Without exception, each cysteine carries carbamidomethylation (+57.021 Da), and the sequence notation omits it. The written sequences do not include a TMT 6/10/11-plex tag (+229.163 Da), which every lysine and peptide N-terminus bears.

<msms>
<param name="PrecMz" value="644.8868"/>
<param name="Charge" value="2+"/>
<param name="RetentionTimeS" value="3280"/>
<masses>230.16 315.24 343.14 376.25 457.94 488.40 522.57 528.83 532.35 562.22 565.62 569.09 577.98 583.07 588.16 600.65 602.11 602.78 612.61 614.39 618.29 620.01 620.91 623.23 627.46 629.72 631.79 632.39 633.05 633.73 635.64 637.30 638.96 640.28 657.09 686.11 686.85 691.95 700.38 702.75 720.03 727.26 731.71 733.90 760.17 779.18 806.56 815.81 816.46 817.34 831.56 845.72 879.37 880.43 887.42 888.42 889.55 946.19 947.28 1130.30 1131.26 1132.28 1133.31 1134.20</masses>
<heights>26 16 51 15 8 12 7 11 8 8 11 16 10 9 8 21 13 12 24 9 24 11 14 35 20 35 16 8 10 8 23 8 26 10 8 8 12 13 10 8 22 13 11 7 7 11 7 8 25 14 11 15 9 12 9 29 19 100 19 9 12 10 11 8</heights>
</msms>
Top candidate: LPESAWK
Probability: 0.90
Chemical formula: C55[13C]8H99N11[15N]2O15
Monoisotopic mass: 1287.7593 Da
Precursor error: -0.2 ppm
Backbone bonds with an ion: 5 of 6
Protein match: Ceramide synthase 1 (Cers1, P27545)
Position in protein: 99-105
Organism: Mus musculus
Residues whose order the peaks leave open: P2-E3
Peak annotations: 343.14: b1; 376.25: y1; 562.22: y2; 569.09: b3; 633.05: y3; 635.64: precursor-H2O^2; 727.26: b5; 946.19: y6; 947.28: y6 M+1

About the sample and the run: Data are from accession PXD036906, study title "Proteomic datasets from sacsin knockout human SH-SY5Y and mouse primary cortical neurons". Sample source (organism): Mus musculus. Cleavage enzyme: trypsin. Note that fragmentation was by CID. Low-resolution MS/MS; allow 0.5 m/z on fragment masses.